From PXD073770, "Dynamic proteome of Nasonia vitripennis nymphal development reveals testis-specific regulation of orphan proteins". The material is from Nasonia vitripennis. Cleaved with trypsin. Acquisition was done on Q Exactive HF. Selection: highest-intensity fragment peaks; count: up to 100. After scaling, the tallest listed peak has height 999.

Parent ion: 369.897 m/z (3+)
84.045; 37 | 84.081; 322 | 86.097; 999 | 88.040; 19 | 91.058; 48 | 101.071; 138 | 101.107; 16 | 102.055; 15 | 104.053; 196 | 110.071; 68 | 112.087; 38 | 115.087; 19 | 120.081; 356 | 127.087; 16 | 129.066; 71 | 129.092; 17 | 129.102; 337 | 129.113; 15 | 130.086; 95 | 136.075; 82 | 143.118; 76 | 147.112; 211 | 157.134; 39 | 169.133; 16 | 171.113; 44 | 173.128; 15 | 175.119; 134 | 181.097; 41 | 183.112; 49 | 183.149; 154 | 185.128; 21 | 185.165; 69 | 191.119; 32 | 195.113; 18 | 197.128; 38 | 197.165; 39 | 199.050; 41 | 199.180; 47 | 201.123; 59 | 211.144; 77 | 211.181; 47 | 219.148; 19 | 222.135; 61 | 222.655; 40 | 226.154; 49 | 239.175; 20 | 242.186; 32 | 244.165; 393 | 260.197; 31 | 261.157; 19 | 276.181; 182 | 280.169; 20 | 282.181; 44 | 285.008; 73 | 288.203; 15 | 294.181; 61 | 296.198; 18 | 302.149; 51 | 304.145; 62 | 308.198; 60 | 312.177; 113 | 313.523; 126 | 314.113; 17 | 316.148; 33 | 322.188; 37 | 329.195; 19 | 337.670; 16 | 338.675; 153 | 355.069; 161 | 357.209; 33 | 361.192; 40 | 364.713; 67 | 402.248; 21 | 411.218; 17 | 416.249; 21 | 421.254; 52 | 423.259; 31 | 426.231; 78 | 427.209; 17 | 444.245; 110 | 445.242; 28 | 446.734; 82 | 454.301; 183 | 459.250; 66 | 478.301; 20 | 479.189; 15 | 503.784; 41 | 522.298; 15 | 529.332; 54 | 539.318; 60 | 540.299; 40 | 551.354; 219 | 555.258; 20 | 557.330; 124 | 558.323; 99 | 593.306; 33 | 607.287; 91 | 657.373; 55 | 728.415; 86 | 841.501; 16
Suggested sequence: KLDSLPPLPK
Est. probability: 0.99
Elemental formula: C52H90N12O14; Theoretical neutral mass: 1106.6699 Da; Cleavages seen: 7 of 9; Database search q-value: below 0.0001; Observed mass: 1106.669 Da; Order not shown by the fragments: K1-L2, P7-L8
Fragment annotation:
84.081: imm(K-NH3)
86.097: imm(L/I)
88.040: imm(D)
101.107: a1
129.102: y1-H2O
130.086: y1-NH3
147.112: y1
226.154: y2-H2O
242.186: b2
244.165: y2
276.181: y5 2+
308.198: LPP internal
316.148: LDS internal
357.209: b3
416.249: a4
426.231: b4-H2O
444.245: b4
454.301: y4
529.332: a5
539.318: b5-H2O
540.299: b5-NH3
551.354: y5
557.330: b5